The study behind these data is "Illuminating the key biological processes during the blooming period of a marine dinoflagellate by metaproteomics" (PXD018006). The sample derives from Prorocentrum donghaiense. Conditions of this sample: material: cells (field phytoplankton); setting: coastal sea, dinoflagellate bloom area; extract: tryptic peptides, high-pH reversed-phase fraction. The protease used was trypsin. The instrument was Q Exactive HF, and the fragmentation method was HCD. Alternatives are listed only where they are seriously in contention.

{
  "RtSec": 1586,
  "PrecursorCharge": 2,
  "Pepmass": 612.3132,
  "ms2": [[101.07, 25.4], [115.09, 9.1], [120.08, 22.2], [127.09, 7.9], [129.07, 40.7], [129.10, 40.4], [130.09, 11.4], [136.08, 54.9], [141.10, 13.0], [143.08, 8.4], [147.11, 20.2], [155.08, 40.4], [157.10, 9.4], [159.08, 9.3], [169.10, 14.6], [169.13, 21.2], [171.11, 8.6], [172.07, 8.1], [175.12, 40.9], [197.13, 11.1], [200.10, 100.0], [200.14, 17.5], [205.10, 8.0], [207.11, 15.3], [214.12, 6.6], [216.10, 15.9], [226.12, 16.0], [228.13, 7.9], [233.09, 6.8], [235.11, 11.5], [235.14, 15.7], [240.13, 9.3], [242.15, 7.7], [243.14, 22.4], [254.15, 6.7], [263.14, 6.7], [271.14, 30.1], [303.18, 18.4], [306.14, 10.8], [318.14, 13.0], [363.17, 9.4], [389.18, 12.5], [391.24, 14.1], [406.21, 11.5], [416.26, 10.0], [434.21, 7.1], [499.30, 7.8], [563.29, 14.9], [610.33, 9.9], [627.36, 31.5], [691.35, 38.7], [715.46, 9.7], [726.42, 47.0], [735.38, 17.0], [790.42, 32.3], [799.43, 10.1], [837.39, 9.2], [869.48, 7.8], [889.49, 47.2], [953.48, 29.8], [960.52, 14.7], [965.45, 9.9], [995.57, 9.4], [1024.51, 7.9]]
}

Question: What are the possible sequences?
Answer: GAAAYVQM(ox)IQR
Assignment confidence: 0.99
Lower-ranked matches: nothing close

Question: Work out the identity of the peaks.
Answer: {"a2": 101.07, "b2": 129.07, "Y immonium": 136.08, "y1": 175.12, "b3": 200.10, "int(AAA)": 214.12, "a4": 243.14, "b4": 271.14, "y2": 303.18, "int(AAY)": 306.14, "a5": 406.21, "y3": 416.26, "b5": 434.21, "y4-CH4SO": 499.30, "y4": 563.29, "y5-CH4SO": 627.36, "y5": 691.35, "y6-CH4SO": 726.42, "y6": 790.42, "y7-CH4SO": 889.49, "y7": 953.48, "y8-CH4SO": 960.52, "y8": 1024.51}

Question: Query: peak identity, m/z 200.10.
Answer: The peak at m/z 200.10 is assigned to b3, which represents the first 3 residues (GAA), charge 1+.